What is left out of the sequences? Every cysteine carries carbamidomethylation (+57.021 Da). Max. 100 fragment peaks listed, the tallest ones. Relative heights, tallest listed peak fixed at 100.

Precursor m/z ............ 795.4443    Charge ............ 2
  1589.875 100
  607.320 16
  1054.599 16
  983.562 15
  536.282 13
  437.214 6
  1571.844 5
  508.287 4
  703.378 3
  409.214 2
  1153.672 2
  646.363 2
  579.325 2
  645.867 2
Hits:
* AIDHVAPQAQTVALR (good)
Molecular formula: C69H116N22O21; Theoretical neutral mass: 1588.8685 Da; Precursor error: +3.5 ppm; Bond coverage: 5 of 14; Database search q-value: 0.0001; Species: Caulobacter vibrioides; Precursor neutral mass: 1588.874 Da
Peak annotations: 983.56 y9, 1054.60 y10, 1153.67 y11, 645.87 y12^2, 703.38 y13^2, 437.21 b4, 536.28 b5, 607.32 b6, 508.29 a5, 579.33 a6, 1589.88 p, 646.36 y12^2 M+1

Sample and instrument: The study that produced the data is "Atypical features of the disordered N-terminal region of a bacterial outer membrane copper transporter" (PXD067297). The sample under study is from Caulobacter vibrioides NA1000. Sample conditions: strain: NA1000; medium: PYE. The enzyme used for digestion was trypsin. Spectra from timsTOF Pro.